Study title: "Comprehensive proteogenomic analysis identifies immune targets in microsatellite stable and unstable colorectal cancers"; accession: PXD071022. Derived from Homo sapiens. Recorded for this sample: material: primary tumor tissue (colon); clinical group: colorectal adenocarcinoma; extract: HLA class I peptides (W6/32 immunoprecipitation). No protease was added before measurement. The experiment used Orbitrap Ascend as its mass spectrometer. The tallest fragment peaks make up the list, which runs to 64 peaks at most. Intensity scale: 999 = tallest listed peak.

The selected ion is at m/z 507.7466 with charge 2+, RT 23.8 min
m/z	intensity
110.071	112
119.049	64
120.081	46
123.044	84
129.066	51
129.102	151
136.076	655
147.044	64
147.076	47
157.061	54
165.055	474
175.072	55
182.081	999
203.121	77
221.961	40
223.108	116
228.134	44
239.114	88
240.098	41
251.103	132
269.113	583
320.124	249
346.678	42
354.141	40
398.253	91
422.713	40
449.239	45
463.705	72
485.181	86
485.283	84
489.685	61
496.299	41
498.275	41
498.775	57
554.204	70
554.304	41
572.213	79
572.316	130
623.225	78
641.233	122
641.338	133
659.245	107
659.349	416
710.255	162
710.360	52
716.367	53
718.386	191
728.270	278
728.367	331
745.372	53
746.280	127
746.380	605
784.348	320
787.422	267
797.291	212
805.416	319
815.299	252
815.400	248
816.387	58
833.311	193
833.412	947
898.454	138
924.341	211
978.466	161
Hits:
* RQLSSSSSY - 99%
Modifications: none | Molecular formula: C41H67N13O17 | Precursor error: +0.8 ppm | Bond coverage: 6 of 8 | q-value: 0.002 | From protein: Multidrug resistance-associated protein 1 (ABCC1, P33527) | Location: 912-920 | Order not shown by the fragments: R1-L3
Fragment ions: y1+ +Y at 182.081, y2+ +S at 269.113, b3+ +RQL at 398.253, b4+ +S at 485.283, b5+ +S at 572.316, b6+ +S at 659.349, b7+ +S at 746.380, b8+ +S at 833.412, y2-H2O+ at 251.103, b5-H2O+ at 554.304, b6-H2O+ at 641.338, b7-H2O+ at 728.367, b8-H2O+ at 815.400, b8-NH3+ at 816.387, a7+ at 718.386, a8+ at 805.416, internal SS-CO at 147.076, internal SS-H2O at 157.061, internal SS at 175.072, Imm-Y at 136.076